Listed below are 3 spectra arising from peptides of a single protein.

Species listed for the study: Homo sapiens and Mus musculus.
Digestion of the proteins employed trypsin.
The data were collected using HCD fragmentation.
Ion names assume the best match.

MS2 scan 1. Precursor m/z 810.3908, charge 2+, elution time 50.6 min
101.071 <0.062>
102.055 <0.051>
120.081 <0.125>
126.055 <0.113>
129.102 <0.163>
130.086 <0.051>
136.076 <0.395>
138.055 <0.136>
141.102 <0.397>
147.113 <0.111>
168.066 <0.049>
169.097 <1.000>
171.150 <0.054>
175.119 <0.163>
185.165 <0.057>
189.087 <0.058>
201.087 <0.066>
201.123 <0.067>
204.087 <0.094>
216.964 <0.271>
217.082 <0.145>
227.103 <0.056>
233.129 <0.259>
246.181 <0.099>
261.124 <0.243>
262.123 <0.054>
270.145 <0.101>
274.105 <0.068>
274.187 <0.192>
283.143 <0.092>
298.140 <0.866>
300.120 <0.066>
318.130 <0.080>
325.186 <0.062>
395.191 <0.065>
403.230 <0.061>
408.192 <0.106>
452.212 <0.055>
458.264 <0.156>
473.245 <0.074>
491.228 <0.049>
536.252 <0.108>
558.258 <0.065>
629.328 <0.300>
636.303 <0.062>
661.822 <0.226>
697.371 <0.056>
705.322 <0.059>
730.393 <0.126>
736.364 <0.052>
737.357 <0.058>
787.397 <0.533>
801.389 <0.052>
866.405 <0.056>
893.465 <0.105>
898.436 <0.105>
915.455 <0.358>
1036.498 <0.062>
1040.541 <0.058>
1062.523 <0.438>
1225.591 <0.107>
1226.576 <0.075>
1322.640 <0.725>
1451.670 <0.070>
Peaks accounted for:
Q immonium: 101.071
E immonium: 102.055
F immonium: 120.081
Y immonium: 136.076
a2: 141.102
b2: 169.097
y1: 175.119
internal AE: 201.087
internal EP: 227.103
internal PY-CO: 233.129
internal PY: 261.124
a3: 270.145
y2: 274.187
b3: 298.140
b4: 395.191
y3: 403.230
internal PYF: 408.192
internal PYFQ: 536.252
b5: 558.258
y5: 629.328
y11++: 661.822
b6: 705.322
y7: 787.397
parent-H2O++: 801.389
y8-NH3: 898.436
y8: 915.455
y9: 1062.523
y10: 1225.591
y11: 1322.640
y12: 1451.670
Peptide: PAEPYFQGTPEEVR (almost certain)

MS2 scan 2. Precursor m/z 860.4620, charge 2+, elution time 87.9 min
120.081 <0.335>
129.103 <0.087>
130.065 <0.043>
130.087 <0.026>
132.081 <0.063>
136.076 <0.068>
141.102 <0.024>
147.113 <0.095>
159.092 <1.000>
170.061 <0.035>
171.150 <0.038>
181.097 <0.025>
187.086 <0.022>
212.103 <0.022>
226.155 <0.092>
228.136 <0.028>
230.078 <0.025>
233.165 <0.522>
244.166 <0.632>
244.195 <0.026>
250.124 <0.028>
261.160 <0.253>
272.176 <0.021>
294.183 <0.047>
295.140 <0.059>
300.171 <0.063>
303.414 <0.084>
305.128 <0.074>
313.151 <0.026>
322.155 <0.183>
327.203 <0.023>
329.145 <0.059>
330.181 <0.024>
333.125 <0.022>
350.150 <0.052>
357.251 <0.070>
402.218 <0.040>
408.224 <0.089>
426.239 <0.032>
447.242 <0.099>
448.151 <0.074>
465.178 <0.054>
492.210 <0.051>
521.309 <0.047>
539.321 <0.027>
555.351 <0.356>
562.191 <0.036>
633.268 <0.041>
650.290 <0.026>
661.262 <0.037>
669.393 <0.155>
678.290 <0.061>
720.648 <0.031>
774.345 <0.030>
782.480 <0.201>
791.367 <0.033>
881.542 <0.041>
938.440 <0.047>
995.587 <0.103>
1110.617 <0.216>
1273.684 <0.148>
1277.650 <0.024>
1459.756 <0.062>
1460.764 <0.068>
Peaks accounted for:
F immonium: 120.081
y1-H2O: 129.103
y1-NH3: 130.087
Y immonium: 136.076
y1: 147.113
W immonium: 159.092
internal NP: 212.103
y2-H2O: 226.155
internal IN: 228.136
internal N(+0.98)N: 230.078
a2: 233.165
y2: 244.166
b2: 261.160
internal IW-CO: 272.176
internal NPT-H2O: 295.140
internal IW: 300.171
internal NPT: 313.151
internal WY-CO: 322.155
internal NVI: 327.203
internal N(+0.98)NV: 329.145
internal WY: 350.150
y3: 357.251
b3: 447.242
internal WYN(+0.98): 465.178
internal YN(+0.98)NV: 492.210
y5: 555.351
y6: 669.393
y7: 782.480
y8: 881.542
b7: 938.440
y9: 995.587
y10: 1110.617
y11: 1273.684
y12: 1459.756
y12 isotope: 1460.764
Peptide: FIWYN(+0.98)NVINPTLPK (almost certain)

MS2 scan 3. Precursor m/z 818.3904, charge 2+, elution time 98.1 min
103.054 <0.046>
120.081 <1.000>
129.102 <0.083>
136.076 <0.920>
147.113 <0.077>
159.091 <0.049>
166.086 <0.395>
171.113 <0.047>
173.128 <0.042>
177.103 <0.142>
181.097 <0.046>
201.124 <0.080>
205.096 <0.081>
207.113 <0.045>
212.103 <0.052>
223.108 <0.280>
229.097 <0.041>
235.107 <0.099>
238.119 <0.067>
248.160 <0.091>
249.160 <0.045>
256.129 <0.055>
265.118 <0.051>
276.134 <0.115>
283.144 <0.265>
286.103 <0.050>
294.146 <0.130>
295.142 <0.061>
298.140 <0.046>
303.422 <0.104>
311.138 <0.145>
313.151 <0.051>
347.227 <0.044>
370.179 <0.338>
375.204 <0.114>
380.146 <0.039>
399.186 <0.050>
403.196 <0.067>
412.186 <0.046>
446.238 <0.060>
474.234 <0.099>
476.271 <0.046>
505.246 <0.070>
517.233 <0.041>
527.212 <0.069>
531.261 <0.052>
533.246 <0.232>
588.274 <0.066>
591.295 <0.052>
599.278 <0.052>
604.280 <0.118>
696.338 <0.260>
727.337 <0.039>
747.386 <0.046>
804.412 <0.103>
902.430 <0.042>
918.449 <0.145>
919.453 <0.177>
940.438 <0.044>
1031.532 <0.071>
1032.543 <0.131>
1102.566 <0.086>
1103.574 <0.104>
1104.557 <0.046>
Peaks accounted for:
F immonium: 120.081
Y immonium: 136.076
y1: 166.086
internal SI-CO: 173.128
internal SI: 201.124
y2-H2O: 205.096
internal NP: 212.103
y2: 223.108
internal PTG-H2O: 238.119
internal PTG: 256.129
internal YT: 265.118
y3-H2O: 276.134
a2: 283.144
y3: 294.146
internal NPT-H2O: 295.142
b2: 311.138
internal NPT: 313.151
internal YTD: 380.146
internal PTGF: 403.196
b3: 412.186
internal PTGFA: 474.234
b4: 527.212
y6: 599.278
y7: 696.338
b6: 727.337
b8: 940.438
Peptide: FYTDSIVNPTGFAGF (almost certain)

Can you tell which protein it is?
Pancreatic triacylglycerol lipase (Pnlip, Q6P8U6, Mus musculus).

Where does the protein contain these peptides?
PAEPYFQGTPEEVR (194-207), FYTDSIVNPTGFAGF (286-300), FIWYNNVINPTLPK (417-430).

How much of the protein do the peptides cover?
43/465 residues (9%).